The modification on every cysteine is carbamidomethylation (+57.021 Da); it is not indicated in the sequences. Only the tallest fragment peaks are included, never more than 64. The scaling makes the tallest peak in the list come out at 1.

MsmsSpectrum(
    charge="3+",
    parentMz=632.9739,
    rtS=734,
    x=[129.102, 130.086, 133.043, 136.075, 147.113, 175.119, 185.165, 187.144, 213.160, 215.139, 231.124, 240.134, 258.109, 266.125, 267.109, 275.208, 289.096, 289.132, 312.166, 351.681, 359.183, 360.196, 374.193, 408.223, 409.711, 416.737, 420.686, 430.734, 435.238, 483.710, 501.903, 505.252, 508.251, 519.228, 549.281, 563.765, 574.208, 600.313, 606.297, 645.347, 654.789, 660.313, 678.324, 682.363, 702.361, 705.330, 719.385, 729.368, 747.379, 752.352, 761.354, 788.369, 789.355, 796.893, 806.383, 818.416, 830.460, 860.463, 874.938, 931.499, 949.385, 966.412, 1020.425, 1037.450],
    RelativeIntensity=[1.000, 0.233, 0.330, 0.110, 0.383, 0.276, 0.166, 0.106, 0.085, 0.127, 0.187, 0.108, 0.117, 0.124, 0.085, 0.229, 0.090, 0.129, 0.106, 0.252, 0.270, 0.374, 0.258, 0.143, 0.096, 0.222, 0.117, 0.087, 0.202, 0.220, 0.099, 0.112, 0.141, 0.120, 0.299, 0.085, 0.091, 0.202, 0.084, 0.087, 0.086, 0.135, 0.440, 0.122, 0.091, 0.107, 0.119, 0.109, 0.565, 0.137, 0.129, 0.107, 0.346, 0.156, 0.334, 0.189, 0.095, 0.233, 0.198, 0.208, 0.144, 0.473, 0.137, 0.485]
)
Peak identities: 129.102 y1-18 | 747.379 b6 | 1037.450 y8 | 966.412 y7 | 678.324 y5 | 147.113 y1 | 789.355 y6-17 | 806.383 y6 | 133.043 imm. C(cam) | 549.281 y4 | 359.183 b3-18 | 374.193 b6^2 | 860.463 b7 | 130.086 y1-17 | 275.208 y2 | 483.710 y7^2 | 931.499 b8 | 435.238 y3 | 949.385 y7-17 | 508.251 int(HQEL) | 752.352 y12-17^2 | 1020.425 y8-17 | 660.313 y5-18 | 289.132 int(CK) | 266.125 int(HQ) | 519.228 y8^2 | 719.385 a6 | 258.109 int(QE) | 505.252 b4 | 729.368 b6-18 | 240.134 b2 | 788.369 y6-18 | 289.096 int(CQ) | 430.734 b7^2
ID: (-17.03)-QKHQELLACQENCKK
Posterior probability: 0.99
PTMs: cyclisation to pyroglutamate on the N-terminus | Theoretical neutral mass: 1895.8982 Da | Precursor mass error: +0.9 ppm | Backbone bonds with an ion: 11 of 14 | Species: Homo sapiens | Order taken from the database: Q1-K2, H3-Q4, E5-L6

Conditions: The biological material was derived from Homo sapiens. The peptides result from digestion with trypsin. Method used for fragmentation: HCD.